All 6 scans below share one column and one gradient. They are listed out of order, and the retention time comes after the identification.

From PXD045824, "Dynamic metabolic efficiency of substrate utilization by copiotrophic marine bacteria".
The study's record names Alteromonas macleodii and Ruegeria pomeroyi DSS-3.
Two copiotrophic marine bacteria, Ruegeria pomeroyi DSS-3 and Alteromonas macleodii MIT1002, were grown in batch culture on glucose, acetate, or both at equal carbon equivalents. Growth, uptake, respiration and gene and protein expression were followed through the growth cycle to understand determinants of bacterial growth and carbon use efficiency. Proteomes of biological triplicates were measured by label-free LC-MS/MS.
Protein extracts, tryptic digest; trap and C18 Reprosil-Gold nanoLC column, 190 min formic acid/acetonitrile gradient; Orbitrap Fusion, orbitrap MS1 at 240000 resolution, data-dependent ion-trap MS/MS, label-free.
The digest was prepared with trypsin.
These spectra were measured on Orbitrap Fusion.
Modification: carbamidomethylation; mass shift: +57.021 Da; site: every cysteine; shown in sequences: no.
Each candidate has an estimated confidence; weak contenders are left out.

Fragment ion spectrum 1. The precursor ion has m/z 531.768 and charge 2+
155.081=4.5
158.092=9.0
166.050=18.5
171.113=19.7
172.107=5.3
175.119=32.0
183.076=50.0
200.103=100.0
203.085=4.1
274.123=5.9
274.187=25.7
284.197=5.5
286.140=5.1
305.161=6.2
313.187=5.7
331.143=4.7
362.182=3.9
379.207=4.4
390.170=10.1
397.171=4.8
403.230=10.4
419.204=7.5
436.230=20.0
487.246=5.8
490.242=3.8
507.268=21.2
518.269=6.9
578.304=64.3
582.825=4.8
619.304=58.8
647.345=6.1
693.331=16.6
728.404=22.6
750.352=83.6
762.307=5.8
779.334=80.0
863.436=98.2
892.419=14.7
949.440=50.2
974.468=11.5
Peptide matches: {"AQLGDAAGGFR": "99%"}
Annotated peaks:
  158.09 y1-NH3
  171.11 int(LG)
  172.11 a2
  175.12 y1
  183.08 b2-NH3
  200.10 b2
  286.14 int(LGD)
  305.16 y2-NH3
  313.19 b3
  362.18 y3-NH3
  379.21 y3
  419.20 y4-NH3
  436.23 y4
  487.25 y10-H2O²⁺
  490.24 y5-NH3
  507.27 y5
  578.30 y6
  693.33 y7
  750.35 y8
  863.44 y9
  974.47 y10-NH3
RT (min): 57.7

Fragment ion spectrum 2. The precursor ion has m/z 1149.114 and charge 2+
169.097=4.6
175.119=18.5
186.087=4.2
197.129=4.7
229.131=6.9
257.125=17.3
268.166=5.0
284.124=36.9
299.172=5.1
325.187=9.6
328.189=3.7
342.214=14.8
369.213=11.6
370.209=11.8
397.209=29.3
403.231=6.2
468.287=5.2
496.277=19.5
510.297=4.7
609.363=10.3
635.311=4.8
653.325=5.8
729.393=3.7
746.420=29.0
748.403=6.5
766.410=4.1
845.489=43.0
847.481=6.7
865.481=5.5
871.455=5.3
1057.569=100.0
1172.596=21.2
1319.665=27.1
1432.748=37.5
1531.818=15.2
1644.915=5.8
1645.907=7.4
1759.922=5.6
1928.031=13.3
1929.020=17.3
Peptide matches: {"LGAGAPADLVLFDPDVPFVLDR": "99%"}
Annotated peaks:
  169.10 int(AP)
  175.12 y1
  186.09 int(GAG)
  197.13 int(VP)
  257.13 int(GAGA)
  284.12 int(PAD)
  299.17 b4
  328.19 int(DLV)
  342.21 a5
  370.21 b5
  397.21 int(PADL)
  403.23 y3
  496.28 int(PADLV)
  609.36 int(PADLVL)
  635.31 b8-H2O
  653.33 b8
  729.39 y6-NH3
  746.42 y6
  748.40 b9-H2O
  766.41 b9
  845.49 y7
  865.48 b10
  871.46 y15-H2O²⁺
  1057.57 y9
  1172.60 y10
  1319.67 y11
  1432.75 y12
  1531.82 y13
  1644.92 y14
  1645.91 y14 isotope
  1759.92 y15
  1928.03 y17
  1929.02 y17 isotope
RT (min): 139.8

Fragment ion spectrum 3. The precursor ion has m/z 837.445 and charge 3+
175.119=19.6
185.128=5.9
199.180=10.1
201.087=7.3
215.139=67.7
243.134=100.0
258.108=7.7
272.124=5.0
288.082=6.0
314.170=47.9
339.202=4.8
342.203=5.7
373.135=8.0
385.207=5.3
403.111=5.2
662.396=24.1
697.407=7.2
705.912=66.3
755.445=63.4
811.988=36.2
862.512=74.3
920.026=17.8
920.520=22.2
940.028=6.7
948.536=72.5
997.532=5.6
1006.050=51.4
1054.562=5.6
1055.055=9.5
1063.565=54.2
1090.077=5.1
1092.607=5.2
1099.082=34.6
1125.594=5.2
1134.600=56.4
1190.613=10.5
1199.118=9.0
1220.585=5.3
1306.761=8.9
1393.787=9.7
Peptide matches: {"IEAADDGDTLVSPLQATVAQAIRR": "99%"}
Annotated peaks:
  175.12 y1
  185.13 int(AI)
  201.09 int(EA)
  215.14 a2
  243.13 b2
  258.11 int(AAD)
  272.12 int(EAA)
  288.08 int(DDG)
  314.17 b3
  339.20 int(PLQ)
  373.14 int(AADD)
  385.21 b4
  403.11 int(DDGD)
  662.40 y12²⁺
  697.41 y6-NH3
  705.91 y13²⁺
  755.45 y14²⁺
  811.99 y15²⁺
  862.51 y16²⁺
  920.03 y17²⁺
  920.52 y17²⁺ isotope
  940.03 y18-NH3²⁺
  948.54 y18²⁺
  997.53 y19-NH3²⁺
  1006.05 y19²⁺
  1054.56 y20-H2O²⁺
  1055.06 y20-NH3²⁺
  1063.57 y20²⁺
  1090.08 y21-H2O²⁺
  1099.08 y21²⁺
  1125.59 y22-H2O²⁺
  1134.60 y22²⁺
  1190.61 y23-NH3²⁺
  1199.12 y23²⁺
  1306.76 y12-NH3
  1393.79 y13-NH3
RT (min): 113.3

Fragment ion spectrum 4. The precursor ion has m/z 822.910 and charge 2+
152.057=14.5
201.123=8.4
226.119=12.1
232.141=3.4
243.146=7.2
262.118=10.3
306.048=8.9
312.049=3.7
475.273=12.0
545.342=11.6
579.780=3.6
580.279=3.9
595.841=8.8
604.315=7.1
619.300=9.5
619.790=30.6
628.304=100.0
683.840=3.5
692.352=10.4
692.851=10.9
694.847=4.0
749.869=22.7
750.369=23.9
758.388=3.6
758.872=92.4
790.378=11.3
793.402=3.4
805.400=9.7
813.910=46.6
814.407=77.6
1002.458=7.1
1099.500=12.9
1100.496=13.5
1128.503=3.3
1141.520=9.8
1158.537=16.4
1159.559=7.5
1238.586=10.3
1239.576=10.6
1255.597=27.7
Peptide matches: {"FNKPPAAEGEESRGR": "99%"}
Annotated peaks:
  232.14 y2
  243.15 int(NK)
  262.12 b2
  475.27 y4
  579.78 y11²⁺
  580.28 y11²⁺ isotope
  604.32 y5
  619.30 y12-H2O²⁺
  619.79 y12-NH3²⁺
  628.30 y12²⁺
  683.84 y13-NH3²⁺
  692.35 y13²⁺
  692.85 y13²⁺ isotope
  790.38 y7
  813.91 precursor-H2O²⁺
  814.41 precursor-H2O²⁺ isotope
  1141.52 y11-NH3
  1158.54 y11
  1238.59 y12-NH3
  1255.60 y12
RT (min): 35.2

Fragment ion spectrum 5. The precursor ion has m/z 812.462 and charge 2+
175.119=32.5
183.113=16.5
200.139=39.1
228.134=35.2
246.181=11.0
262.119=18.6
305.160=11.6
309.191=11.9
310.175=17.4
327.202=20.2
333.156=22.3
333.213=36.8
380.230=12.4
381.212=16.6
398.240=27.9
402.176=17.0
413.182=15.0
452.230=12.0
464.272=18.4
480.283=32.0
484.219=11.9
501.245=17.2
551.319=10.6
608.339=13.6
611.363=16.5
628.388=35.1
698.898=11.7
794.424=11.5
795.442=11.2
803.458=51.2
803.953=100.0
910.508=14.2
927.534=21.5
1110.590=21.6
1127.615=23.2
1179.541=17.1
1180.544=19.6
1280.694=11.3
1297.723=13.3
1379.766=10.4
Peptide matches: {"QVVAVAEGIEPSRLR": "99%"}
Annotated peaks:
  175.12 y1
  200.14 a2
  228.13 b2
  309.19 b3-H2O
  310.18 b3-NH3
  327.20 b3
  380.23 b4-H2O
  381.21 b4-NH3
  398.24 b4
  464.27 y8²⁺
  480.28 b5-NH3
  551.32 b6-NH3
  611.36 y5-NH3
  628.39 y5
  698.90 y13²⁺
  803.46 precursor-H2O²⁺
  803.95 precursor-NH3²⁺
  910.51 y8-NH3
  927.53 y8
  1110.59 y10-NH3
  1127.62 y10
  1280.69 y12-NH3
  1297.72 y12
  1379.77 y13-NH3
RT (min): 73.1

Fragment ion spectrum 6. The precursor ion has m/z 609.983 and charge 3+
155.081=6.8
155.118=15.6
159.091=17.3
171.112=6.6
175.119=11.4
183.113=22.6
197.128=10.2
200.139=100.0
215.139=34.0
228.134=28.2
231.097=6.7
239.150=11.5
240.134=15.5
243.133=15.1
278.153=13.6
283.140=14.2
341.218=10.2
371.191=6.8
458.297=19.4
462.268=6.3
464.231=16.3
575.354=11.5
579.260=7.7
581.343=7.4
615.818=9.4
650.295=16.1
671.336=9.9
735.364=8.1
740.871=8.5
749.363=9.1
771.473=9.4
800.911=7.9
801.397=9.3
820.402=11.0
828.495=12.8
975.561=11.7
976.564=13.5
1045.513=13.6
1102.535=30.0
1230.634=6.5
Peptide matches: {"NLLEQKGPQAVADWMK": "99%"}
Annotated peaks:
  155.08 int(GP)
  159.09 immonium W
  171.11 int(AV)
  200.14 a2
  215.14 int(LE-CO)
  228.13 b2
  243.13 int(LE)
  278.15 y2
  283.14 int(GPQ)
  341.22 b3
  371.19 int(LEQ)
  464.23 y3
  579.26 y4
  615.82 y11²⁺
  650.30 y5
  671.34 y12-NH3²⁺
  735.36 y13-H2O²⁺
  749.36 y6
  800.91 y14²⁺
  820.40 y7
  1045.51 y9
  1102.54 y10
  1230.63 y11
RT (min): 96.6